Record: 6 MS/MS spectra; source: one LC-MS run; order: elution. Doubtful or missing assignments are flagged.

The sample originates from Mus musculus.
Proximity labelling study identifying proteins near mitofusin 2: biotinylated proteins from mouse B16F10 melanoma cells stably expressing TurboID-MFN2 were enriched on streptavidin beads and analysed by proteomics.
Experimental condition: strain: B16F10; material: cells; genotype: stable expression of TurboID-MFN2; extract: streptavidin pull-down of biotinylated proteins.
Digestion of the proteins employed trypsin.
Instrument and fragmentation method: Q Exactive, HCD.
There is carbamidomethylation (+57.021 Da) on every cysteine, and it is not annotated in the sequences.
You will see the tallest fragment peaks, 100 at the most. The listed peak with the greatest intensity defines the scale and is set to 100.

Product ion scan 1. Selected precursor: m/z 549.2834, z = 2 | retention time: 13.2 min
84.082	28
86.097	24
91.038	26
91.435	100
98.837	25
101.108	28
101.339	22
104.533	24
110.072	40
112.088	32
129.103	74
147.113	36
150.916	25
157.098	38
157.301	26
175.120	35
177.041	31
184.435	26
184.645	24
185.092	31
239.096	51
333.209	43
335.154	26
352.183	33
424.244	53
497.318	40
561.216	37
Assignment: no confident match

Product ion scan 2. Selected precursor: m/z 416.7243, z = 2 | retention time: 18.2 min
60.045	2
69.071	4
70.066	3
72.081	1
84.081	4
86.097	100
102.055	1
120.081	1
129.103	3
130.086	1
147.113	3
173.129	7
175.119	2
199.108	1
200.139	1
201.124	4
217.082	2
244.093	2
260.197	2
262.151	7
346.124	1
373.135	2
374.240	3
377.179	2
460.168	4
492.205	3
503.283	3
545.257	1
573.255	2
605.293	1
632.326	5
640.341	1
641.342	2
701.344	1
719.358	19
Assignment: ISEENIK
Confidence: 95%
Peaks accounted for: [(60.045, "immonium S"), (84.081, "immonium K-NH3"), (86.097, "immonium L/I"), (102.055, "immonium E"), (129.103, "y1-H2O"), (130.086, "y1-NH3"), (147.113, "y1"), (173.129, "a2"), (201.124, "b2"), (217.082, "int SE"), (244.093, "int EN"), (260.197, "y2"), (346.124, "int SEE"), (373.135, "int EEN"), (374.240, "y3"), (460.168, "int SEEN"), (503.283, "y4"), (545.257, "a5"), (573.255, "b5"), (632.326, "y5"), (701.344, "y6-H2O"), (719.358, "y6")]

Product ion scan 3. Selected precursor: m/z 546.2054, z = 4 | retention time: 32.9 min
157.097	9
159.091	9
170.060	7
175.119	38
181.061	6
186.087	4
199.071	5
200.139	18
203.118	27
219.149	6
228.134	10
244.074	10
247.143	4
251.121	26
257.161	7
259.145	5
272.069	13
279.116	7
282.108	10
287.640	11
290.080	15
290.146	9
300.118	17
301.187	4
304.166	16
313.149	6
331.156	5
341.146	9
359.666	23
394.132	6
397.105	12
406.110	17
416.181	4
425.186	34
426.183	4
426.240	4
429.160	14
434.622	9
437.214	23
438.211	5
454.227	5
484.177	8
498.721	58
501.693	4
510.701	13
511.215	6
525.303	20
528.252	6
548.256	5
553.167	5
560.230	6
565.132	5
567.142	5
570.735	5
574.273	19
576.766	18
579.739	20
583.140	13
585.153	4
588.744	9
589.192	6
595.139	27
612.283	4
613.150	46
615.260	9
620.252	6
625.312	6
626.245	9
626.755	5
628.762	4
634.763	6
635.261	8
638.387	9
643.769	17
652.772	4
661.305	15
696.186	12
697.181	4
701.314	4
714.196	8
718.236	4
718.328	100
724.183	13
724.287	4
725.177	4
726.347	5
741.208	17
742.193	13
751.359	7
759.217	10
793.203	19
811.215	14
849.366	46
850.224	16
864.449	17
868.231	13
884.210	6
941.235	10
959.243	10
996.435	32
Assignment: no confident match

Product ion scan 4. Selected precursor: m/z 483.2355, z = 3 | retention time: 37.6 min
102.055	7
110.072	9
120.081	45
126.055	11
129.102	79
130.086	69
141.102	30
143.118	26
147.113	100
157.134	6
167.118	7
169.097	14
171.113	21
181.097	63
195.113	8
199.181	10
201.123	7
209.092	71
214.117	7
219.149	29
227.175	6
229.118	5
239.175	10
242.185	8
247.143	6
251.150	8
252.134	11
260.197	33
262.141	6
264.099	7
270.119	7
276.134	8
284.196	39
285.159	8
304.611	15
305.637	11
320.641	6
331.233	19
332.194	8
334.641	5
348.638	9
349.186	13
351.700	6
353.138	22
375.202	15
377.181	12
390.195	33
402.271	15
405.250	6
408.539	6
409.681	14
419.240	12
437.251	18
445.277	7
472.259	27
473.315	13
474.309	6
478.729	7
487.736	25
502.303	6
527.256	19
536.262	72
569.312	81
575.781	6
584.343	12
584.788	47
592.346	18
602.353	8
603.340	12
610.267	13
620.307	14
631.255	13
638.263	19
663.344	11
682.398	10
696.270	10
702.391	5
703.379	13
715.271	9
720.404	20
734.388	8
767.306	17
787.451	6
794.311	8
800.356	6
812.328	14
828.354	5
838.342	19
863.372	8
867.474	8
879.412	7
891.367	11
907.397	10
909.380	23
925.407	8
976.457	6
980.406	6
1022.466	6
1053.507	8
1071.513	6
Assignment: no confident match

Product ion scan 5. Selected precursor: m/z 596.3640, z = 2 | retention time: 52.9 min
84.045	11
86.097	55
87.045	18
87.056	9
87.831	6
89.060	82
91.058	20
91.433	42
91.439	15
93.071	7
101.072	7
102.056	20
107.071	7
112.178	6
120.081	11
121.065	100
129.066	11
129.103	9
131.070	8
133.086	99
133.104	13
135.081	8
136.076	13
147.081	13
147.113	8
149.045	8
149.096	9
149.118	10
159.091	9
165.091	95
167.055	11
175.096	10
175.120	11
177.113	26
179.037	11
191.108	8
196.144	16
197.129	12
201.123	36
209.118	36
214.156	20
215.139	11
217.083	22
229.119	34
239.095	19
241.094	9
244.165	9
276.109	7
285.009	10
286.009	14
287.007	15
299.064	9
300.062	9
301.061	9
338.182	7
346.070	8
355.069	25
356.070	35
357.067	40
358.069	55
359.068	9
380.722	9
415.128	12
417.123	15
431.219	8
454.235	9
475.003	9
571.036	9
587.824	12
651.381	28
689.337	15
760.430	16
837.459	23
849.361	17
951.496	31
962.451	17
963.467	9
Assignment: no reliable match

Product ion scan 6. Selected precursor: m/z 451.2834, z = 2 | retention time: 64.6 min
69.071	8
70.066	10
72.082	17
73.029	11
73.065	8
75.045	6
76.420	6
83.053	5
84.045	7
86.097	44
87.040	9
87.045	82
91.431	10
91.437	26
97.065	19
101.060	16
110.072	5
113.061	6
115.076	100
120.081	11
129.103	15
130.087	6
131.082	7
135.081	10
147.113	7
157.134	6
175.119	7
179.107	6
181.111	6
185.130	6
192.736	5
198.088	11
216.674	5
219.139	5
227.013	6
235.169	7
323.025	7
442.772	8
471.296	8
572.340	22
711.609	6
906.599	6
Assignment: unassigned